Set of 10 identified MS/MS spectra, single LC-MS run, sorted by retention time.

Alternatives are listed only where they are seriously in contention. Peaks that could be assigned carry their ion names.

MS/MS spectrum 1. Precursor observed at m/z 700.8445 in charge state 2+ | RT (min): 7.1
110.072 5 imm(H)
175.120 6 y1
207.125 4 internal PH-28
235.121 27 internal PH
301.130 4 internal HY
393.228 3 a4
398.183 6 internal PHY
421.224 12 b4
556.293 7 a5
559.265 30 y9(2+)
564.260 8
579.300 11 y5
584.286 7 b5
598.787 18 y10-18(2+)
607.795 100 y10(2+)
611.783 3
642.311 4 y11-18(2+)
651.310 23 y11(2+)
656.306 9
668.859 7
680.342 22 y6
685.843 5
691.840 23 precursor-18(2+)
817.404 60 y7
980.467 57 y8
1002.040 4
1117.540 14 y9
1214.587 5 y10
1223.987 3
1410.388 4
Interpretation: VSPHYHTATMTR (0.99)
Mods: none; Precursor error: +5.5 ppm

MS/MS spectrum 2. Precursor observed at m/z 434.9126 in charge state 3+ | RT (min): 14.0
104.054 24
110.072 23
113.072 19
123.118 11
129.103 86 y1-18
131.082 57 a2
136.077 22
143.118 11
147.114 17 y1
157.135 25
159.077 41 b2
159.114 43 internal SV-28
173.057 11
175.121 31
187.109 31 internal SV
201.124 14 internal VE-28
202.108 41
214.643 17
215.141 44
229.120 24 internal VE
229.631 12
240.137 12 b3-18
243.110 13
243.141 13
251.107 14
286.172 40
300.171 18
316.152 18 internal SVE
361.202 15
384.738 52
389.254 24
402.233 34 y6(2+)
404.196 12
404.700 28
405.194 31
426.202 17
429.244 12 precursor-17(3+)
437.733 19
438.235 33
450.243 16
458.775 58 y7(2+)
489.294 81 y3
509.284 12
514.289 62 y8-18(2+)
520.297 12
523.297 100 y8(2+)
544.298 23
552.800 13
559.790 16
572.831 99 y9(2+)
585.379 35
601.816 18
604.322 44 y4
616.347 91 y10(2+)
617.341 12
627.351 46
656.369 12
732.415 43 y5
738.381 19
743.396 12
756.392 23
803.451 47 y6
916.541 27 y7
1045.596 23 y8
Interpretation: ASVELAKDWRK (0.99)
Mods: none; Precursor error: +5.2 ppm

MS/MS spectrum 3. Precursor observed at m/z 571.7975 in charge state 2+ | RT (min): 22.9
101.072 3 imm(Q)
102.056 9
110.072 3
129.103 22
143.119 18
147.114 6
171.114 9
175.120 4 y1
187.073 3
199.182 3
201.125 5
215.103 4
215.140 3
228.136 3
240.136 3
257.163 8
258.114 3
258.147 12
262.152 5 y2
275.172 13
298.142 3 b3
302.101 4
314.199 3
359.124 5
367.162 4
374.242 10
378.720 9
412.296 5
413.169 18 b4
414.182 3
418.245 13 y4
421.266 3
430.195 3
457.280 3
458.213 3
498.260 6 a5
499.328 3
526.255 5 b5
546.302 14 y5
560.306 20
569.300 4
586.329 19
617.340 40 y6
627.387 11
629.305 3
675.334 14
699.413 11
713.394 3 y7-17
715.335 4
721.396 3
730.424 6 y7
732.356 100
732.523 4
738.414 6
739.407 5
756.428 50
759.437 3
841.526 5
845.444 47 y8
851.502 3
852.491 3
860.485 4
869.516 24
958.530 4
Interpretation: (pyro)-QSVDIAQGVSR (0.99)
Mods: cyclisation to pyroglutamate on the N-terminus; Precursor error: +6.7 ppm
Probable second peptide in the scan: AVKLSQELLGDGEVQK, charge 3, m/z 571.99; its peaks: 147.114: y1 | 171.114: b2 | 275.172: y2 | 374.242: y3 | 412.296: b4 | 499.328: b5 | 560.306: y5 | 627.387: b6 | 675.334: y6 | 732.356: y7 | 756.428: b7 | 869.516: b8 | 958.530: y9

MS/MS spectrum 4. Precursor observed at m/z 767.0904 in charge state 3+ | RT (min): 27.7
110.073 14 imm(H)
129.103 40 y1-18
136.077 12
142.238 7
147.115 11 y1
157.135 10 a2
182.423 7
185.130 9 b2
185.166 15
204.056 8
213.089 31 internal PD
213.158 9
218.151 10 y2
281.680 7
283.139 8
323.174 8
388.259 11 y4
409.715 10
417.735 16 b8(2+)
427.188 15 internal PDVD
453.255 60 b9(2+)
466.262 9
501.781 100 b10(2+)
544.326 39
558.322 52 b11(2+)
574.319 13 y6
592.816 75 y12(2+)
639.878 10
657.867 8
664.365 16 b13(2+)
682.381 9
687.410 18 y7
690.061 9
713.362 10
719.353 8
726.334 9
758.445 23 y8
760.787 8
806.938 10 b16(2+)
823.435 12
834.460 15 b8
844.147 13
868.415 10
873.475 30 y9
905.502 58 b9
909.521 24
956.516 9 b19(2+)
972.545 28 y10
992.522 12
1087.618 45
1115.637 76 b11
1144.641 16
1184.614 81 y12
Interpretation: LAAHLRGDAPLPDVDALDAAVAK (0.99)
Mods: none; Precursor error: +7.0 ppm

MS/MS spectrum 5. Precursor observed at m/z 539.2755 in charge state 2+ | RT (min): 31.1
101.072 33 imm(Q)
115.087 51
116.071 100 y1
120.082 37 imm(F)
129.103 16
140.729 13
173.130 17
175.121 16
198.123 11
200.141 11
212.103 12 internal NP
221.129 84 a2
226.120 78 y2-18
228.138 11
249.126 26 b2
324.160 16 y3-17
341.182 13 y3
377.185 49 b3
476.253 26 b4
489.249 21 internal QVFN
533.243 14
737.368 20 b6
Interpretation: TFQVFNPQP (0.99)
Mods: none; Precursor error: +6.8 ppm

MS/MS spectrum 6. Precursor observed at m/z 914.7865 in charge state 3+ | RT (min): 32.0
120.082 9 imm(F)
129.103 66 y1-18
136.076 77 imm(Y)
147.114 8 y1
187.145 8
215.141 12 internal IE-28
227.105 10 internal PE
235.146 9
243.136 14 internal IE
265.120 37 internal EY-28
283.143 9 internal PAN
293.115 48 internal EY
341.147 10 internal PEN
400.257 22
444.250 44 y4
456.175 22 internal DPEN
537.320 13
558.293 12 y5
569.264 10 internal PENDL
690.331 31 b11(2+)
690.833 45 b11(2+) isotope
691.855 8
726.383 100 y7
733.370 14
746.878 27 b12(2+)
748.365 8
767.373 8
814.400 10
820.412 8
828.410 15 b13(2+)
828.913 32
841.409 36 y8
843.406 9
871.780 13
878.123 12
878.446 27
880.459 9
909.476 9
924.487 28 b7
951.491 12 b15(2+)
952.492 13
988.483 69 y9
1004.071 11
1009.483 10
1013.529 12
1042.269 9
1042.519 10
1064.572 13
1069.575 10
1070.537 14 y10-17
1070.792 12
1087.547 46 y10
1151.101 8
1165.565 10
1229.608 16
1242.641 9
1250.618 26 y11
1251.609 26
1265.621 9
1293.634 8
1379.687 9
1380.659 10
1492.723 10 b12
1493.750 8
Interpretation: KFKIEYDPENDLYVFDPANPAEK (0.90)
Mods: none; Precursor error: +5.5 ppm

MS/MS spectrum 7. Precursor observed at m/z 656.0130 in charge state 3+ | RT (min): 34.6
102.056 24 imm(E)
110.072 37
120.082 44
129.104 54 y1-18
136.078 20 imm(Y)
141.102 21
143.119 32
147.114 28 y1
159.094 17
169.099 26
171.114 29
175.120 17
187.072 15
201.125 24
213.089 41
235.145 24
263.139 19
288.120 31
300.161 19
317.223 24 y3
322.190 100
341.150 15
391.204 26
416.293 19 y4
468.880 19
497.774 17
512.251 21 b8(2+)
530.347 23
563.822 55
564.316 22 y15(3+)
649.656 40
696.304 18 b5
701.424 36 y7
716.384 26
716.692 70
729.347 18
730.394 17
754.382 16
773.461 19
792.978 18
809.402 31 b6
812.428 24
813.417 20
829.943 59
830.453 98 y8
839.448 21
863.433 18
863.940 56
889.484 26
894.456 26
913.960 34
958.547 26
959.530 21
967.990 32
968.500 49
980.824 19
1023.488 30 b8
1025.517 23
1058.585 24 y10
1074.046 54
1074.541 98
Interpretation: M(ox)QKEYLVDLEDAVVAVK (0.99)
Mods: oxidation on M1; Precursor error: +2.2 ppm

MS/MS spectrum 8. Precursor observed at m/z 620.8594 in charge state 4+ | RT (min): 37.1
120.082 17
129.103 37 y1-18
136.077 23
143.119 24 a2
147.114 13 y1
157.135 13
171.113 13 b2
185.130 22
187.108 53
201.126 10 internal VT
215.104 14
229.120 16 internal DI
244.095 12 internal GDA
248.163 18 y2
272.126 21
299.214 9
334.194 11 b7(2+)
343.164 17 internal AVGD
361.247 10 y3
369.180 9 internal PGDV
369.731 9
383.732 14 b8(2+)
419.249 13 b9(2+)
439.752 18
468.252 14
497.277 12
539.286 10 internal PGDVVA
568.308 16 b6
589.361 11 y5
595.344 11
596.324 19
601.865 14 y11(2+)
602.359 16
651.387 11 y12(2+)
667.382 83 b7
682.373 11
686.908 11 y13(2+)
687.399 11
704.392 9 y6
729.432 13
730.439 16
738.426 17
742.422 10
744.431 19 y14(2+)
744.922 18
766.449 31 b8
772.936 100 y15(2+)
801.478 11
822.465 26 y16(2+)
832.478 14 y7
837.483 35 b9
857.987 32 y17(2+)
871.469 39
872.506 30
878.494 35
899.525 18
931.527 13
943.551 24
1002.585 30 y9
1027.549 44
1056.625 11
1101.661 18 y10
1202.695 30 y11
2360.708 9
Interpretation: VAKPGDVVAVGDAVTVAVKDIDLTK (0.99)
Mods: none; Precursor error: +7.5 ppm
Probable second peptide in the scan: DVGVEFFSLTK, charge 2, m/z 621.33; its peaks: 215.104: b2 | 272.126: b3 | 595.344: y5 | 742.422: y6 | 1027.549: y9

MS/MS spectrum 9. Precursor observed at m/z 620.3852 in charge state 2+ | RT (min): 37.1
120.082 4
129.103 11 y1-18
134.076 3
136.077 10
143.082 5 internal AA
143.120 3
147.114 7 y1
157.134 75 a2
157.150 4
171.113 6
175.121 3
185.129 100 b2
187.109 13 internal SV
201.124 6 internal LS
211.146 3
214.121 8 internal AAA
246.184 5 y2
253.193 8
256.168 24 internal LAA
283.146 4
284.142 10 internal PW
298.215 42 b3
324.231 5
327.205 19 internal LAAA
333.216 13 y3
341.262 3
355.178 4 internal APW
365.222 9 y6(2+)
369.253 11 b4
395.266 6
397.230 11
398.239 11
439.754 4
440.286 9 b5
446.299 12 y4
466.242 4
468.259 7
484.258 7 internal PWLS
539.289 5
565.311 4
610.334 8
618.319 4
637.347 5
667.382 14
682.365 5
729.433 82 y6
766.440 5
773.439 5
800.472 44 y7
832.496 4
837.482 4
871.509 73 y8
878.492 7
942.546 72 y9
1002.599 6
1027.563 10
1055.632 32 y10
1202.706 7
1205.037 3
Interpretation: ALLAAAPWLSVK (0.90)
Mods: none; Precursor error: +13.8 ppm

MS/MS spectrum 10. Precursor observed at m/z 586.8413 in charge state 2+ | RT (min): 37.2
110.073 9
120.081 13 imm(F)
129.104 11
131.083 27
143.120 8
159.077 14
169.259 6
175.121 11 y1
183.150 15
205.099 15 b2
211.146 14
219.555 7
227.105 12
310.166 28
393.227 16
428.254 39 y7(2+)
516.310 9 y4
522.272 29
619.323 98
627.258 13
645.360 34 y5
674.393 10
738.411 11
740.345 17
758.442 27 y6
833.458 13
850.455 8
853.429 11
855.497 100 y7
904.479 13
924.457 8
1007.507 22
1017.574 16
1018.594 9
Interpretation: FGIPLEVLER (0.99)
Mods: none; Precursor error: +6.8 ppm
Probable second peptide in the scan: SAAMEHILATLPEFAR, charge 3, m/z 586.31; its peaks: 159.077: b2 | 393.227: y3 | 522.272: y4 | 619.323: y5 | 627.258: b6 | 740.345: b7 | 833.458: y7 | 853.429: b8 | 1017.574: y9

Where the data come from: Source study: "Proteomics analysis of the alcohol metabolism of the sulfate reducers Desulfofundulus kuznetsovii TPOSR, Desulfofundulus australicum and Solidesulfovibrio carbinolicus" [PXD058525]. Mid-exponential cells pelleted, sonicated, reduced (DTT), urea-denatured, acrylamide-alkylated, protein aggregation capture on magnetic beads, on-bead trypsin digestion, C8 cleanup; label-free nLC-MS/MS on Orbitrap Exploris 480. Sample details: material: cells; genotype: wild type; treatment: electron donor: ethanol; dose: 20 mM; medium: sulfate basal medium with cobalt and vitamin B12; time: mid-exponential phase. Protein digestion was performed with trypsin. Run on Orbitrap Exploris 480, fragmented with HCD.